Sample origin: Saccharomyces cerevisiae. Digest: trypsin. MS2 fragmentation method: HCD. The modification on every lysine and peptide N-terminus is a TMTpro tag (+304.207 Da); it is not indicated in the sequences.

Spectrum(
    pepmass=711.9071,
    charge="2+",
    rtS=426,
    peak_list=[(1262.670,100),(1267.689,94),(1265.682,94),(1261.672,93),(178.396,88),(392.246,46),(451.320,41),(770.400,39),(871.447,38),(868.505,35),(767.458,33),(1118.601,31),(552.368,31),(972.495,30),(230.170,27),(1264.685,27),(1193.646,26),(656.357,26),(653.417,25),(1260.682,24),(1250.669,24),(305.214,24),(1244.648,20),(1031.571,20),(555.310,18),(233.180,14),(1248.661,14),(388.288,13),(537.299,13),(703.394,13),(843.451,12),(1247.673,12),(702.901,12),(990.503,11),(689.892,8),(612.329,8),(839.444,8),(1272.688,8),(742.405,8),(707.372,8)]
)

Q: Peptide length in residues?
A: Residue count: 7.

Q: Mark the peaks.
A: 451.320 -> y1, 552.368 -> y2, 653.417 -> y3, 767.458 -> y4, 868.505 -> y5, 1031.571 -> y6, 392.246 -> b1, 555.310 -> b2, 656.357 -> b3, 770.400 -> b4, 871.447 -> b5, 972.495 -> b6, 537.299 -> b2-H2O, 742.405 -> a4, 843.451 -> a5, 702.901 -> precursor-H2O²⁺, 703.394 -> precursor-NH3²⁺, 305.214 -> cleaved tag

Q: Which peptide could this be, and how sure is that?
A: SYTNTTK
Estimated probability: 99%
Runners-up: nothing close

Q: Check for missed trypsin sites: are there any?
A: Zero.